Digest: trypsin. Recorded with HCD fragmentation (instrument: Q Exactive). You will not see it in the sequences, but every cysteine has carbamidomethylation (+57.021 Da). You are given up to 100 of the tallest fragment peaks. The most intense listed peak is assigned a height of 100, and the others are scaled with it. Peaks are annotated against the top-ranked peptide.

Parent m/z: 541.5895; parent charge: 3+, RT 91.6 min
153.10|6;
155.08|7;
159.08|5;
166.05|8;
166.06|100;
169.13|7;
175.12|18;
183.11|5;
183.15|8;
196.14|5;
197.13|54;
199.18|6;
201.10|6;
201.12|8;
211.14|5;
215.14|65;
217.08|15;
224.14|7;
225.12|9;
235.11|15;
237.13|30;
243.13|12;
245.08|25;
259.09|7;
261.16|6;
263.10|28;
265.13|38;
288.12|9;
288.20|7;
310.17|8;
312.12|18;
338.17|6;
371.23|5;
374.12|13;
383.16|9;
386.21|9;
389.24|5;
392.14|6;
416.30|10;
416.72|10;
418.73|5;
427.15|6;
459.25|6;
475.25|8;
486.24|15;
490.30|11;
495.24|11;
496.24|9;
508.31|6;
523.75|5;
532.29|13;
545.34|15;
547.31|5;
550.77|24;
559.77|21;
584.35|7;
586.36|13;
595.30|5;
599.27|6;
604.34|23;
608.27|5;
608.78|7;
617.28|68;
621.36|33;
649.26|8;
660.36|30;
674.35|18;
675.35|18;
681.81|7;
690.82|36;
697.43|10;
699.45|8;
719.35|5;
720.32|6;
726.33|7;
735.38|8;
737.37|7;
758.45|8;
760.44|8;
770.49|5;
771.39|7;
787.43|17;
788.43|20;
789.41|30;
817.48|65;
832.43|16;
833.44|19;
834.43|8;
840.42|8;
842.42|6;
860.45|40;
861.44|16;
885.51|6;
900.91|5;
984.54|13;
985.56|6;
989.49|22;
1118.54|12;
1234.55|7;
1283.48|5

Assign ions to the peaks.
| m/z | ion |
|---|---|
| 215.14 | a2 |
| 225.12 | b2-H2O |
| 243.13 | b2 |
| 374.12 | int(DEE) |
| 392.14 | int(FDE) |
| 416.30 | y3 |
| 486.24 | y8-H2O++ |
| 495.24 | y8++ |
| 545.34 | y4 |
| 550.77 | y9-H2O++ |
| 559.77 | y9++ |
| 608.27 | y10-H2O++ |
| 617.28 | y10++ |
| 660.36 | y5 |
| 681.81 | y11-H2O++ |
| 690.82 | y11++ |
| 771.39 | y6-H2O |
| 789.41 | y6 |
| 842.42 | y7-H2O |
| 860.45 | y7 |
| 989.49 | y8 |
| 1118.54 | y9 |

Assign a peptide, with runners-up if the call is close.
ELFDEEAEDELRK (confidence 99%)
Further peaks fit a co-eluting peptide: KPGVYELPMNTTLR (3+), giving y1 175.12, y2 288.20, y4 490.30, y5 604.34, b6 674.35, y6 735.38, b7 787.43, y7 832.43